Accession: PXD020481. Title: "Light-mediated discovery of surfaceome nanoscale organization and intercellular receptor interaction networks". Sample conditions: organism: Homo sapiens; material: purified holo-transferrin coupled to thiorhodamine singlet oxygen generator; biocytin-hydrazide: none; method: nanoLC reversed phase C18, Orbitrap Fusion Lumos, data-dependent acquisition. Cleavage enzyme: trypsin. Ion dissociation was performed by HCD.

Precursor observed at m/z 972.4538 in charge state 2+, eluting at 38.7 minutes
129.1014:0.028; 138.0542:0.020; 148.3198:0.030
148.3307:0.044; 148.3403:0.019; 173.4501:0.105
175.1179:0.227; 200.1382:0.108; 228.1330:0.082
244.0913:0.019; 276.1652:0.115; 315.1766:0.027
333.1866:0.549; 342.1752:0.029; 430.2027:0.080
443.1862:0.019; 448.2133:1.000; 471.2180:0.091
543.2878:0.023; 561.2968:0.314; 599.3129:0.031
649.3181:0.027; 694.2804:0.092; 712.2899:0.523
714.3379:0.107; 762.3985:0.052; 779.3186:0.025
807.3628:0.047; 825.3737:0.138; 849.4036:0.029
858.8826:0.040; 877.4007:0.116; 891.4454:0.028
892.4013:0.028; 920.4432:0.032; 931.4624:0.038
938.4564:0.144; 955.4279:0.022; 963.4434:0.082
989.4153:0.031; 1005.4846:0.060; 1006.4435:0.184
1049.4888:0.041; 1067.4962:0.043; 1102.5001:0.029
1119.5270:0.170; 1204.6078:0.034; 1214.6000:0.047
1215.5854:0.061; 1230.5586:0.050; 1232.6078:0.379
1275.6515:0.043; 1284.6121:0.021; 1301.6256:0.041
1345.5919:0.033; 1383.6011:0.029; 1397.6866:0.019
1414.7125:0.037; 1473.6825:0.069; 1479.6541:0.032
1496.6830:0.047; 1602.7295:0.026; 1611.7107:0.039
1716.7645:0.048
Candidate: NLNEKDYELLC(triox)LDGTR 90%
PTMs: trioxidation on C11
Chemical formula: C80H130N22O32S
Calculated monoisotopic mass: 1942.8942 Da
Precursor mass error: -0.6 ppm
Cleavages seen: 14 of 15
Source protein: Serotransferrin (TF, P02787)
Order not shown by the fragments: N1-L2
Annotated peaks: 175.1179 = y1, 276.1652 = y2, 333.1866 = y3, 448.2133 = y4, 561.2968 = y5, 712.2899 = y6, 825.3737 = y7, 938.4564 = y8, 1067.4962 = y9, 1230.5586 = y10, 1345.5919 = y11, 1473.6825 = y12, 1602.7295 = y13, 1716.7645 = y14, 858.8826 = y14^2, 228.1330 = b2, 342.1752 = b3, 471.2180 = b4, 599.3129 = b5, 714.3379 = b6, 877.4007 = b7, 1006.4435 = b8, 1119.5270 = b9, 1232.6078 = b10, 1383.6011 = b11, 1496.6830 = b12, 1611.7107 = b13, 315.1766 = y3-H2O, 430.2027 = y4-H2O, 543.2878 = y5-H2O, 694.2804 = y6-H2O, 807.3628 = y7-H2O, 920.4432 = y8-H2O, 1049.4888 = y9-H2O, 989.4153 = b8-NH3, 1102.5001 = b9-NH3, 1214.6000 = b10-H2O, 1215.5854 = b10-NH3, 1479.6541 = b12-NH3, 200.1382 = a2, 849.4036 = a7, 1204.6078 = a10, 963.4434 = p-H2O^2, 244.0913 = int(NE)